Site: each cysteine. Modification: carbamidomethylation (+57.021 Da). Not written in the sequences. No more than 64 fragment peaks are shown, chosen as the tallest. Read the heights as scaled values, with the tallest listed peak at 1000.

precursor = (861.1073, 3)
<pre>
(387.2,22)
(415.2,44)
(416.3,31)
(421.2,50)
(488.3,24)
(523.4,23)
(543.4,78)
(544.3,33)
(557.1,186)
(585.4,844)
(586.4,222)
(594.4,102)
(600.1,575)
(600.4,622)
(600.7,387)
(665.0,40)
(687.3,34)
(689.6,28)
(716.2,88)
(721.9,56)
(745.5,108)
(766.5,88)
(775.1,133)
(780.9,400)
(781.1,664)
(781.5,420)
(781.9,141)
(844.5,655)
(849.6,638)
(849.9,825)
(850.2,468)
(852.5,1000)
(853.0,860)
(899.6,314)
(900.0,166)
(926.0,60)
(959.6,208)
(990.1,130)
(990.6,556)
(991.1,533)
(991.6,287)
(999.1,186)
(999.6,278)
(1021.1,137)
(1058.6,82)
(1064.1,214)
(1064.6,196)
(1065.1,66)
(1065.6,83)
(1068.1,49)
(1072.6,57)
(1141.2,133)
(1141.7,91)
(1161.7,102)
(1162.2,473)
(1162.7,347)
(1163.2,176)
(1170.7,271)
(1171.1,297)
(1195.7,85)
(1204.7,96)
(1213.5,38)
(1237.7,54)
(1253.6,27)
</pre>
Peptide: QLPVSGSDEARINRVTGSEPGANAR - very likely
Calculated monoisotopic mass: 2580.3004 Da; Cleavages seen: 9 of 24; Organism: Acidithiobacillus caldus; Neutral mass: 2580.300 Da
Fragment matches:
<pre>
(387.2,22) (?)
(415.2,44) (?)
(416.3,31) (?)
(421.2,50) (b4-NH3)
(488.3,24) (y5)
(523.4,23) (?)
(543.4,78) (?)
(544.3,33) (?)
(557.1,186) (y16+++)
(585.4,844) (y6)
(586.4,222) (y6 M+1)
(594.4,102) (?)
(600.1,575) (?)
(600.4,622) (y17+++)
(600.7,387) (?)
(665.0,40) (y13++)
(687.3,34) (?)
(689.6,28) (?)
(716.2,88) (?)
(721.9,56) (?)
(745.5,108) (?)
(766.5,88) (b8-H2O)
(775.1,133) (?)
(780.9,400) (?)
(781.1,664) (y23+++)
(781.5,420) (?)
(781.9,141) (?)
(844.5,655) (?)
(849.6,638) (?)
(849.9,825) (?)
(850.2,468) (?)
(852.5,1000) (?)
(853.0,860) (?)
(899.6,314) (y17++)
(900.0,166) (?)
(926.0,60) (?)
(959.6,208) (y10)
(990.1,130) (b19-H2O++)
(990.6,556) (?)
(991.1,533) (?)
(991.6,287) (?)
(999.1,186) (b19++)
(999.6,278) (?)
(1021.1,137) (?)
(1058.6,82) (y11)
(1064.1,214) (?)
(1064.6,196) (?)
(1065.1,66) (?)
(1065.6,83) (?)
(1068.1,49) (?)
(1072.6,57) (y21++)
(1141.2,133) (?)
(1141.7,91) (?)
(1161.7,102) (y23-H2O++)
(1162.2,473) (?)
(1162.7,347) (?)
(1163.2,176) (?)
(1170.7,271) (y23++)
(1171.1,297) (?)
(1195.7,85) (?)
(1204.7,96) (?)
(1213.5,38) (?)
(1237.7,54) (?)
(1253.6,27) (b12)
</pre>

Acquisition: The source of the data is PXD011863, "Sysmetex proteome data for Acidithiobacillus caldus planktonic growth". Sample source (organism): Acidithiobacillus caldus. Recorded for this sample: material: planktonic cells. The proteins were cleaved with trypsin. The spectra were recorded on LTQ Orbitrap Elite. Fragments were measured at unit resolution, so match them within 0.5 m/z.